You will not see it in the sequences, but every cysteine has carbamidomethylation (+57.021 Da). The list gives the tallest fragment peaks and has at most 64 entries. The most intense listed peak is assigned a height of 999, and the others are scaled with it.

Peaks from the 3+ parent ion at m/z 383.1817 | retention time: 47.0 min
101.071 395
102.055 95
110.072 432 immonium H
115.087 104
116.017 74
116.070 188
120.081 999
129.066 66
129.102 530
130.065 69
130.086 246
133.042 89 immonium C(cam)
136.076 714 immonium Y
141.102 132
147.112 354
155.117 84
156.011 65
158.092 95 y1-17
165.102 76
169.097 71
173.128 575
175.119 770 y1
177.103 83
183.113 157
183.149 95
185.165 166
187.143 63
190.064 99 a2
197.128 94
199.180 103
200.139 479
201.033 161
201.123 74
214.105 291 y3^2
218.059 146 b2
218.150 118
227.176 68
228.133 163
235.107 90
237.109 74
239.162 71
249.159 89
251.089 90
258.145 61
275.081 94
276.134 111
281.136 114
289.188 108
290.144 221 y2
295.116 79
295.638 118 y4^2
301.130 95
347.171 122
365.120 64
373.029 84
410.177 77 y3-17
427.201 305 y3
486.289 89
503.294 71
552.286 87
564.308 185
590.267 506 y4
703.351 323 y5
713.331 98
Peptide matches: {"GCNLLYHDR": 0.99}
Monoisotopic mass: 1146.5240 Da
Precursor error: -0.7 ppm
Intensity explained: 35%
Bond coverage: 6 of 8
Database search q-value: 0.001
Stretches of unproven order: G1-C2, N3-L4

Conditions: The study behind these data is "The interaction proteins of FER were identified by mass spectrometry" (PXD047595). The specimen is from Arabidopsis thaliana. Peptides were produced with trypsin as the protease. Mass spectrometer Q Exactive Plus, fragmentation HCD.